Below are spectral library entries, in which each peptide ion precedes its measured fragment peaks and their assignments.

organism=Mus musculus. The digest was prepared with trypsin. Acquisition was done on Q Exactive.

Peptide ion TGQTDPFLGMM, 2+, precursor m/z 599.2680
101.071 27 Imm-Q
102.055 12
104.053 100 Imm-M
110.072 48
113.071 26
120.081 38 Imm-F
129.102 18
130.086 8
133.032 20
136.076 57
147.112 8
150.058 65 y1+
159.077 7 b2+
159.092 11
161.075 18
169.134 13
175.119 11
176.103 7
189.069 11
197.129 7
199.108 8
201.123 7
215.139 9
217.134 24
227.103 9
227.176 9
245.128 38
251.150 8
265.118 8
281.099 11 y2+
287.135 13 b3+
327.132 7
333.192 12
341.218 9
416.156 12
503.210 9 b5+
529.243 7
609.797 9
747.332 14 b7+
779.378 8
Certainty: confident, 99%